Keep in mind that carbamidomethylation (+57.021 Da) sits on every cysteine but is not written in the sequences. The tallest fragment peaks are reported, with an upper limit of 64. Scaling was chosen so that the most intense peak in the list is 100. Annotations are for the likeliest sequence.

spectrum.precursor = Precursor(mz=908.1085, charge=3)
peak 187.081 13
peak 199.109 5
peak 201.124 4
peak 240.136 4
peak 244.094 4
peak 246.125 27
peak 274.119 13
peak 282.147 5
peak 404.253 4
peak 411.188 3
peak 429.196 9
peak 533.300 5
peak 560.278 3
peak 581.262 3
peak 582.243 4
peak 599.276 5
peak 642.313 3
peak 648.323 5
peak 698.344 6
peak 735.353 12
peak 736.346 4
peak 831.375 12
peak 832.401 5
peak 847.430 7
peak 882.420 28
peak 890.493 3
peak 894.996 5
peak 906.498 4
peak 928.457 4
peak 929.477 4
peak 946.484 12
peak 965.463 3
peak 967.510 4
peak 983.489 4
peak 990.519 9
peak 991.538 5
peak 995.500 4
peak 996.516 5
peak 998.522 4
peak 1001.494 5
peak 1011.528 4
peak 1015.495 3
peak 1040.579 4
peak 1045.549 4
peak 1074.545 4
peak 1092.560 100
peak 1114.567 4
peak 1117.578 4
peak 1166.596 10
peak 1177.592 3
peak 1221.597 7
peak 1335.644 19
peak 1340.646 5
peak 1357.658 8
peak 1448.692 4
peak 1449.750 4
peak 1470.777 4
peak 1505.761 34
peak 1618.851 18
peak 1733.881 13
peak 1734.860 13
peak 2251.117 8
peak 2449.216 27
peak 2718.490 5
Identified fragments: 404.253: y3 +KEK; 533.300: y4 +E; 648.323: y5 +D; 735.353: y6 +S; 882.420: y7 +F; 995.500: y8 +I; 1092.560: y9 +P; 1221.597: y10 +E; 1335.644: y11 +N; 1505.761: y13 +GL; 1618.851: y14 +L; 1733.881: y15 +D; 967.510: y17(2+) +TV; 2251.117: y20 +TES; 2449.216: y22 +PT; 274.119: b2 +SW; 1074.545: y9-18; 246.125: a2; 199.109: int. PT; 201.124: int. TV; 244.094: int. NE; 560.278: int. PIFSD
Candidate sequences: {"SWPTTESTVDLGLNEPIFSDEKEK": "99%"}
Mods: none
Formula: C120H184N28O44
Share of listed intensity explained: 60%
Backbone bonds with an ion: 15 of 23
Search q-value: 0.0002
Organism: Candida albicans

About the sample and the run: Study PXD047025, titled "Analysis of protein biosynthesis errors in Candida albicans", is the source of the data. Material from Candida albicans was analysed. Cleavage enzyme: trypsin. These spectra were measured on Q Exactive.